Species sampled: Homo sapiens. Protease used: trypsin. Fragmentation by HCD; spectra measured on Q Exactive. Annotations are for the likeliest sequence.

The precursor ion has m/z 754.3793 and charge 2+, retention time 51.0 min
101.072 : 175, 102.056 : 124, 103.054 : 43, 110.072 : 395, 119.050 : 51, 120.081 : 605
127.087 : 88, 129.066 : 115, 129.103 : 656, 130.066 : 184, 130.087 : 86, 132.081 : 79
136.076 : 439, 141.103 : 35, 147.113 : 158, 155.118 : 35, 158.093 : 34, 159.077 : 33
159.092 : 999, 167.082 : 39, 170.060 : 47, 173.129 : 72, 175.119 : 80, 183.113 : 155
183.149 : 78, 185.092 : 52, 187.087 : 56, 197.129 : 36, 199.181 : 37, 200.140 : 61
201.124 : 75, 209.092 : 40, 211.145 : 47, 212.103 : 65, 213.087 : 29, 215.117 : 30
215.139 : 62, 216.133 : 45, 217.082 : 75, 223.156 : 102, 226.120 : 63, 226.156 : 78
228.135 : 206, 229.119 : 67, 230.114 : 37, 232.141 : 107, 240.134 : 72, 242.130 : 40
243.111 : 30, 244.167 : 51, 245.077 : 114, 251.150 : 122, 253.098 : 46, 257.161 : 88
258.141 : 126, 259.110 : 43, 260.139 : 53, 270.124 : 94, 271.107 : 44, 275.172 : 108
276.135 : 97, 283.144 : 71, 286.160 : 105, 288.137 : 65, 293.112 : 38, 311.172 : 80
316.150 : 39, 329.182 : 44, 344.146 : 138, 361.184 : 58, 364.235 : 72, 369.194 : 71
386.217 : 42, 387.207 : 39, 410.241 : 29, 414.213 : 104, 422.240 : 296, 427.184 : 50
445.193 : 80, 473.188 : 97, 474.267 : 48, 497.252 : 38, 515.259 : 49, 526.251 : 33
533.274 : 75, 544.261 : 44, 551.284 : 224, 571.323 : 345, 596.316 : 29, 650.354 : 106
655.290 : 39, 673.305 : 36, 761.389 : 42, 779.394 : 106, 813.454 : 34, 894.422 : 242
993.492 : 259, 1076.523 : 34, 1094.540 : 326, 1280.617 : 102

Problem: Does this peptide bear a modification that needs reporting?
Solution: No, nothing to report.

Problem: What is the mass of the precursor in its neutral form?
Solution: Computed: 1506.744 Da. Method: (m/z − 1.00728) × 2.

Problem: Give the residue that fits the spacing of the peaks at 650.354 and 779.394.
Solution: Taking the difference yields 129.040, in agreement with glutamate (E), residue mass 129.043.

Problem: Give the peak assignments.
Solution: y(1) +K 147.113 | y(2) +Q 275.172 | y(3) +F 422.240 | y(4) +E 551.284 | y(5) +V 650.354 | y(6) +E 779.394 | y(7) +D 894.422 | y(8) +V 993.492 | y(8)^2 497.252 | y(9) +T 1094.540 | y(10) +W 1280.617 | b(2) +GA 129.066 | b(3) +V 228.135 | b(4) +W 414.213 | b(5) +T 515.259 | y(1)-H2O 129.103 | y(1)-NH3 130.087 | y(2)-H2O 257.161 | y(4)-H2O 533.274 | y(6)-H2O 761.389 | y(9)-H2O 1076.523 | b(6)-H2O 596.316 | a(2) 101.072 | a(3) 200.140 | a(4) 386.217 | internal-TV-CO 173.129 | internal-TV-H2O 183.113 | internal-TV 201.124 | internal-DE-CO 217.082 | internal-EV 229.119 | internal-DE 245.077 | internal-WT-CO 260.139 | internal-WT-H2O 270.124 | internal-FQ 276.135 | internal-WT 288.137 | internal-TVD 316.150 | internal-VDE 344.146 | internal-TVDE 445.193 | internal-DEVE 473.188 | immonium E 102.056 | immonium F 120.081 | immonium W 159.092

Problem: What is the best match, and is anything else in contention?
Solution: GAVWTVDEVEFQK (confidence 0.99)